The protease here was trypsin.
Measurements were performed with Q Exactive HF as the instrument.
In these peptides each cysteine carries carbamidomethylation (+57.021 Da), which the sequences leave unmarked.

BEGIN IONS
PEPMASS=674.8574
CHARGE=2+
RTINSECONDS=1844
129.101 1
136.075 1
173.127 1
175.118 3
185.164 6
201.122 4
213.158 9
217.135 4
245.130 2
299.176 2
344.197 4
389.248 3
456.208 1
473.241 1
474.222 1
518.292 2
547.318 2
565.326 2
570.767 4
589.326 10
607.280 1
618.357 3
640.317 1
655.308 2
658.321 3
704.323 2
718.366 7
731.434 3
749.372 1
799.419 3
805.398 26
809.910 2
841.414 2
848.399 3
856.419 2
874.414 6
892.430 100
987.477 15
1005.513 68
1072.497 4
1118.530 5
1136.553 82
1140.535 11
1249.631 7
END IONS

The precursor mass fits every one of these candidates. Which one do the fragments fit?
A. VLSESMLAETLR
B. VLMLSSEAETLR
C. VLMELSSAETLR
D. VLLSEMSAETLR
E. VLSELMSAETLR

The answer is B. For the b and y ions, the match counts are 7 for A, 12 for B, 10 for C, 7 for D and 7 for E.

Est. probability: 99%
Ions assigned: LS-CO internal at 173.127; y1 at 175.118; a2 at 185.164; LS internal at 201.122; b2 at 213.158; LM-CO internal at 217.135; LM internal at 245.130; b3 at 344.197; y3 at 389.248; y4 at 518.292; y5 at 589.326; y6 at 718.366; y7 at 805.398; y8-H2O at 874.414; y8 at 892.430; y9 at 1005.513; y10 at 1136.553; y11 at 1249.631